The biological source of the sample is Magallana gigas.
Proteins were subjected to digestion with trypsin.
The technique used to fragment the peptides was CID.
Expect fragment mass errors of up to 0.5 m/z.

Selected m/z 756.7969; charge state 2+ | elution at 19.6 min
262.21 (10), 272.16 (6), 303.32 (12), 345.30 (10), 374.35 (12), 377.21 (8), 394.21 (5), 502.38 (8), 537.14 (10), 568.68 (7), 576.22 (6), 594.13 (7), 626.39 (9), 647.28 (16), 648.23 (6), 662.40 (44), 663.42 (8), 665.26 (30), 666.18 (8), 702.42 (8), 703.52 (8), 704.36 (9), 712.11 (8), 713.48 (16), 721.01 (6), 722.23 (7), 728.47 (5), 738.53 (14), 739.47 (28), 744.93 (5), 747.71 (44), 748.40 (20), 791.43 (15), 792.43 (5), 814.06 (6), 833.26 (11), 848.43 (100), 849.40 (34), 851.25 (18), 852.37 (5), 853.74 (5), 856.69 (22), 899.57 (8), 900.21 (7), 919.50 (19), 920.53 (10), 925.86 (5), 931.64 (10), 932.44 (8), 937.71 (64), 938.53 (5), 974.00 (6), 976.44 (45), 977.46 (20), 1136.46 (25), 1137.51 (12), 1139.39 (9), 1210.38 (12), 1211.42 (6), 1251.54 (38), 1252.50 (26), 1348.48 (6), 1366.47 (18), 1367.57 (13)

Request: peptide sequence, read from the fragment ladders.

The precursor ion at m/z 756.7969 carries charge 2+, so its neutral mass is 1511.579 Da.

y ions read from the C-terminal end; the starting point is water plus a proton (19.018):
y(n) 303.32: +284.30 = a gap that fits F + H, or H + M(+15.99), or K/Q + R (order open)
y(n) 374.35: +71.03 = A
y(n) 502.38: +128.03 = K/Q
y(n) 662.40: +160.02 = C(+57.02)
y(n) 791.43: +129.03 = E
y(n) 848.43: +57.00 = G
y(n) 919.50: +71.07 = A
y(n) 976.44: +56.94 = G
y(n) 1136.46: +160.02 = C(+57.02)
y(n) 1251.54: +115.08 = D
Remainder from the last y ion to MH+: 261.05 = a gap that fits C(+57.02) + T, or F + N, or M(+15.99) + N (order open)

b-ion ladder, read starting at the N-terminus, from a single proton (1.007):
b2 262.21: +261.20 = a gap that fits C(+57.02) + T, or F + N, or M(+15.99) + N (order open)
b3 377.21: +115.00 = D
b4 537.14: +159.93 = C(+57.02)
b5 594.13: +56.99 = G
b6 665.26: +71.13 = A
b7 722.23: +56.97 = G
b8 851.25: +129.02 = E
b10 1139.39: +288.14 = a gap that fits C(+57.02) + K/Q (order open)
b11 1210.38: +70.99 = A
b(n) 1366.47: +156.09 = a gap that fits R, or G + V (order open)
The last b ion falls 128.11 short of MH+ minus water, which corresponds to K/Q

Reading, N- to C-terminus: [261.20 Da]DC[Carbamidomethyl]GAGEC[Carbamidomethyl](K/Q)A[156.09 Da](K/Q) (unresolved stretches are given as masses).

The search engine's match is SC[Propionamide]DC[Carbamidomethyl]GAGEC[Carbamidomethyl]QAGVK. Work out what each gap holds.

261.20: SC[Propionamide], 261.078 by calculation
156.09: GV, 156.090 by calculation
Total: 1511.580 Da calculated, 1511.579 Da from the precursor.

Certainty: good, 90%
Peak assignments:
262.21	b2
303.32	y3
374.35	y4
377.21	b3
502.38	y5
537.14	b4
568.68	y11^2+
576.22	b5-H2O
594.13	b5
626.39	y12^2+
647.28	b6-H2O
662.40	y6
663.42	y6 M+1
665.26	b6
666.18	b6 M+1
704.36	y13-H2O^2+ or b7-H2O
713.48	y13^2+
722.23	b7
747.71	parent-H2O^2+
791.43	y7
792.43	y7 M+1
833.26	b8-H2O
848.43	y8
849.40	y8 M+1
851.25	b8
852.37	b8 M+1
919.50	y9
920.53	y9 M+1
976.44	y10
977.46	y10 M+1
1136.46	y11
1137.51	y11 M+1
1139.39	b10
1210.38	b11
1211.42	b11 M+1
1251.54	y12
1252.50	y12 M+1
1348.48	b13-H2O
1366.47	b13
1367.57	b13 M+1